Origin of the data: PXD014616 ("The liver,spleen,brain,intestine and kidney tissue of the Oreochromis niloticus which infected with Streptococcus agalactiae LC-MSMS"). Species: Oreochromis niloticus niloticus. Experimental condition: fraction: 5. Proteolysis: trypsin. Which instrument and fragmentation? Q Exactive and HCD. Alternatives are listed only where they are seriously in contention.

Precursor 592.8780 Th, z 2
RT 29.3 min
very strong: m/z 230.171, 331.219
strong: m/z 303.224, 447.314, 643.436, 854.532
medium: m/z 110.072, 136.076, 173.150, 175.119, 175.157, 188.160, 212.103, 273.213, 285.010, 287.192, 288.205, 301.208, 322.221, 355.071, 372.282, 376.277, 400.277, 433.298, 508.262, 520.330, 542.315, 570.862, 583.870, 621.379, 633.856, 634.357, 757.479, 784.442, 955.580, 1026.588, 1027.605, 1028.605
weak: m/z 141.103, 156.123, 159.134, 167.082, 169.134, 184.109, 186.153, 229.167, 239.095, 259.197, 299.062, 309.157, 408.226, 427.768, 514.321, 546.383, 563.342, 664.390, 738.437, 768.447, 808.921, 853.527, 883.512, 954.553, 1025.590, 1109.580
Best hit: [TMT6plex]-TPNPVAK[TMT6plex]
Confidence: 99%
Modifications: a TMT 6/10/11-plex tag on the N-terminus and a TMT 6/10/11-plex tag on K7
Formula: C48[13C]8H95N11[15N]2O14
Theoretical neutral mass: 1183.7331 Da
Precursor mass error: +7.1 ppm
Intensity explained: 54%
Bonds covered: 6 of 6
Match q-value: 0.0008
From protein: Talin 1 (TLN1, I3K0F0)
Location: 1524-1530
Measured neutral mass: 1183.741 Da
Stretches of unproven order: none
Peak annotations:
ion	m/z
whole tag	230.17
a1	303.22
internal-PNP	309.16
y4^2	322.22
b1	331.22
y1	376.28
a2	400.28
internal-PNPV	408.23
y6^2	427.77
y2	447.31
a3	514.32
b3	542.32
y3	546.38
prec-H2O^2	583.87
y4	643.44
b5	738.44
y5	757.48
y6	854.53
Further peaks fit a co-eluting peptide: [TMT6plex]-AVYTSGK[TMT6plex] (2+), giving y2 433.30, y3 520.33, b3 563.34, y4 621.38, b4 664.39, y5 784.44, y6 883.51